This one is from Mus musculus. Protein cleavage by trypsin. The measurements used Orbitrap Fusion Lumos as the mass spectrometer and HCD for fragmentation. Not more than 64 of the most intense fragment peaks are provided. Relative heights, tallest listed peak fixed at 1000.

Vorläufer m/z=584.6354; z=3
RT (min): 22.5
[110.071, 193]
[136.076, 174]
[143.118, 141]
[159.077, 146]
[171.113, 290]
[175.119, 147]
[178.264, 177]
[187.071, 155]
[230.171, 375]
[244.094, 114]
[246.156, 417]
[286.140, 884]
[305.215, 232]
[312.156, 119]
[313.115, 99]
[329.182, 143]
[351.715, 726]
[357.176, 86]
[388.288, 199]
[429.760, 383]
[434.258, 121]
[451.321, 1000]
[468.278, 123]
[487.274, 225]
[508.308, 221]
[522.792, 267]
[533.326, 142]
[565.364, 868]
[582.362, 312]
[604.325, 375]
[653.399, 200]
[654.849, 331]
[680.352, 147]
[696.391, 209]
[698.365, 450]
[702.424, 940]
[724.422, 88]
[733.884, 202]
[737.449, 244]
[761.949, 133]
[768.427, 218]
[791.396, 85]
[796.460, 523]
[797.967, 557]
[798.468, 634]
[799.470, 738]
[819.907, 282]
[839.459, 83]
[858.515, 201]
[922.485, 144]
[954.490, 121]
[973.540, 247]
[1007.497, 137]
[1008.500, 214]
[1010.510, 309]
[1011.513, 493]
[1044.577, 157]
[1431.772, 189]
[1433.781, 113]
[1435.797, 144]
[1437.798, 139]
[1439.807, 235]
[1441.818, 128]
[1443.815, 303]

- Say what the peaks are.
  451.321: y1 +K[TMTpro] | 565.364: y2 +N | 702.424: y3 +H | 351.715: y3^2 | 858.515: y5 +GV | 429.760: y5^2 | 973.540: y6 +D | 487.274: y6^2 | 1044.577: y7 +A | 522.792: y7^2 | 604.325: y8^2 +Y | 654.849: y9^2 +T | 698.365: y10^2 +S | 733.884: y11^2 +A | 791.396: y12^2 +D | 819.907: y13^2 +G | 171.113: b2 +LG | 286.140: b3 +D | 357.176: b4 +A | 143.118: a2 | 329.182: a4 | 159.077: internal AS | 187.071: internal DA | 244.094: internal GDA | 110.071: immonium H | 136.076: immonium Y | 305.215: cleaved tag

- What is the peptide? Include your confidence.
  LGDASTYADGVHNK[TMTpro] - 99%

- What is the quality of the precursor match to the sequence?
  Compared with the calculated m/z (584.6343), the error amounts to +1.9 ppm.